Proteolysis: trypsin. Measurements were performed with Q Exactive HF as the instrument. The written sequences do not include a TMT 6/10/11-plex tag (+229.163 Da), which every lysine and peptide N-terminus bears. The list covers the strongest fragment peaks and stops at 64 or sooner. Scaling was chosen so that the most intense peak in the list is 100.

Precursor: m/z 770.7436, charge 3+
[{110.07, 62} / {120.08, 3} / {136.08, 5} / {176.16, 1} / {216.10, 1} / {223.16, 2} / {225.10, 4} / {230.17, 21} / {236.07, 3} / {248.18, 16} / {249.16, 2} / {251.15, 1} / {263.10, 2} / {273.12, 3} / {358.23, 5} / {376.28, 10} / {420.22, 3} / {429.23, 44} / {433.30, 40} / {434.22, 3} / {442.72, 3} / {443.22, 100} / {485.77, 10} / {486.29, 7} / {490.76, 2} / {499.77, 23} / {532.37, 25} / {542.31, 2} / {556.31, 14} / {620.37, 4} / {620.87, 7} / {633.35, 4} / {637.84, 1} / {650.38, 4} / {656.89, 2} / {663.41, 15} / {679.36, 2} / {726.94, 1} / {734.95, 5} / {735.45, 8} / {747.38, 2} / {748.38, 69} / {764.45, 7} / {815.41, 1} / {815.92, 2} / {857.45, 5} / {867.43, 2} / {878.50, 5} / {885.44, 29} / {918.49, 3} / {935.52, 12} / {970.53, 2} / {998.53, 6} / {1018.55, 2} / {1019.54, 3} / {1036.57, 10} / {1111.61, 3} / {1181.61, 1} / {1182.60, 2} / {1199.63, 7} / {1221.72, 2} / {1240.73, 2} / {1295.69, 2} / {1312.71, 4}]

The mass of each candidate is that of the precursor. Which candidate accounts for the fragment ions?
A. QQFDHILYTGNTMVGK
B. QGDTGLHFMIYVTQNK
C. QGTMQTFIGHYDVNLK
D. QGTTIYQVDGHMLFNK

A = QQFDHILYTGNTMVGK. Totals of matched b and y ions: 21 for A, 2 for B, 3 for C and 3 for D.

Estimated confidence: very strong, 99%
Fragment assignments:
mz,ion
110.07,H immonium
120.08,F immonium
136.08,Y immonium
216.10,int. NT
223.16,int. HI-CO
230.17,tag ion
251.15,int. HI
263.10,int. FD
273.12,int. TGN
358.23,b1
376.28,y1
433.30,y2
434.22,b5-H2O²⁺
443.22,b5²⁺
486.29,b2
490.76,b6-H2O²⁺
499.77,b6²⁺
532.37,y3
556.31,b7²⁺
633.35,b3
637.84,b8²⁺
663.41,y4
679.36,b9-H2O²⁺
748.38,b4
764.45,y5
815.41,b12-H2O²⁺
815.92,b12-H2O²⁺ isotope
857.45,a5
867.43,b5-H2O
878.50,y6
885.44,b5
918.49,y7-NH3
935.52,y7
970.53,a6
998.53,b6
1018.55,y8-H2O
1019.54,y8-NH3
1036.57,y8
1111.61,b7
1181.61,y9-H2O
1182.60,y9-NH3
1199.63,y9
1295.69,y10-NH3
1312.71,y10